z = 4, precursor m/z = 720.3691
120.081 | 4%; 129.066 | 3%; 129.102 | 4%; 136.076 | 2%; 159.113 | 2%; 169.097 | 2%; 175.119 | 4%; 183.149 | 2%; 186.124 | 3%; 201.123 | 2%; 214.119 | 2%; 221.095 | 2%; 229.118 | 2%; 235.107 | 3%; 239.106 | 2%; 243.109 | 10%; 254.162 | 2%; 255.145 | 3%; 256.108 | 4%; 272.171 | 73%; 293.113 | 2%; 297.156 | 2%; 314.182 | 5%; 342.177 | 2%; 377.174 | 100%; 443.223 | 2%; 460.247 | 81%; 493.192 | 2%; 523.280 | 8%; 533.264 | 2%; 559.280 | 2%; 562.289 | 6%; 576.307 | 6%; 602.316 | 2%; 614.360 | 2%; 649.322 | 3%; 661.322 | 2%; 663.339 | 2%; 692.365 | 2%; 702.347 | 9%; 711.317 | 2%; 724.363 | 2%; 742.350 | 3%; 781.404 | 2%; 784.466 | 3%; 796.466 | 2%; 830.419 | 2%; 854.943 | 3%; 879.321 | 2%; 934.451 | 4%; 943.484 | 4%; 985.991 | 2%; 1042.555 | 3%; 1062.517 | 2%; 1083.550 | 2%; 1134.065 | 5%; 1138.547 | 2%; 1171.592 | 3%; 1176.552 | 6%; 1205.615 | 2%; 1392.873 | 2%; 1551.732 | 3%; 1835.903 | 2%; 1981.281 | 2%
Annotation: y1+ 175.119, y2+ 272.171, y5+ 614.360, y7+ 784.466, y9+ 1042.555, y10+ 1205.615, y12++ 724.363, b2+ 129.066, b3+ 243.109, b4+ 342.177, b5+ 443.223, b10+ 943.484, b12+ 1171.592, y2-H2O+ 254.162, y2-NH3+ 255.145, a4+ 314.182, int. YEEA 493.192, Imm-F 120.081, Imm-Y 136.076
Best match: GANVTSDKGIIDFLNQYEEAVKVDPR
Certainty: 0.99
Modified residues: none | Calculated monoisotopic mass: 2877.4509 Da | Error: -1.2 ppm | Share of listed intensity explained: 30% | Backbone bonds with an ion: 13 of 25 | Protein match: Periplasmic beta-glucosidase (bglX, P33363)

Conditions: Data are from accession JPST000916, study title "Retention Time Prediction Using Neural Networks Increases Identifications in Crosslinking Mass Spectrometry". This one is from Escherichia coli. The study develops a neural network (xiRT) to predict chromatographic retention times of crosslinked peptides and uses them to rescore crosslink identifications. Data come from a DSS-crosslinked E. coli lysate separated by SEC, SCX, hSAX and reversed-phase chromatography, and from a crosslinked Fanconi anaemia monoubiquitin ligase complex separated by SCX and reversed phase. Conditions of this sample: material: Fanconi anaemia monoubiquitin ligase complex; extract: SCX fractionation; fraction: SCX 17. Proteins were cut into peptides with trypsin. MS used: Q Exactive.